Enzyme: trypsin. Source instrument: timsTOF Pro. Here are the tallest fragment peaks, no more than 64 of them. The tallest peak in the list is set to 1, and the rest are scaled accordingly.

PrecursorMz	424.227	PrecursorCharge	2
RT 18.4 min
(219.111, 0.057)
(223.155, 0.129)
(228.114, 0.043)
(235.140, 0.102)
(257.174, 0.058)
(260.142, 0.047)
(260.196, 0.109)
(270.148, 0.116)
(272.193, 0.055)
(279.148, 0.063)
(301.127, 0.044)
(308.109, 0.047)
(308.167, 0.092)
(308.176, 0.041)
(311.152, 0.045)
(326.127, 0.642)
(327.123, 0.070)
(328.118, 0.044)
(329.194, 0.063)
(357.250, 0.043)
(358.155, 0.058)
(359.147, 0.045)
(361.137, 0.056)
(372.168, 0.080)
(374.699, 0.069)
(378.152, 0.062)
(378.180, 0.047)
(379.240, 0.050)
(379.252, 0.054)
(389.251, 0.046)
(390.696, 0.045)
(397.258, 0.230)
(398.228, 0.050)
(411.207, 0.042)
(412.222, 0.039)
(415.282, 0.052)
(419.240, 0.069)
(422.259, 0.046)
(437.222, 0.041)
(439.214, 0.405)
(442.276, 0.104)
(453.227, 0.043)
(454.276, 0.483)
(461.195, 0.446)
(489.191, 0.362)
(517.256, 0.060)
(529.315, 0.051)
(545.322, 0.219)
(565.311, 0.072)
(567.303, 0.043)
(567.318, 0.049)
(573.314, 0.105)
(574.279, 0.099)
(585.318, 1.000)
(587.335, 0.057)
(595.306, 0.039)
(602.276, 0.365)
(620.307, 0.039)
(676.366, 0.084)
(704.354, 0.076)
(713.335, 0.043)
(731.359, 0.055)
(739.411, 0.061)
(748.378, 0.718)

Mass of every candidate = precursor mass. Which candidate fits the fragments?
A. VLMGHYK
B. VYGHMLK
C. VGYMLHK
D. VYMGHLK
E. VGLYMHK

Answer: D

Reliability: 99%
Annotated peaks:
a2 235.14
y2 260.20
internal MGH 326.13
y6(2+) 374.70
y3 397.26
internal MGHL 439.21
y4 454.28
internal YMGH 489.19
y5 585.32
y6-NH3 731.36
y6 748.38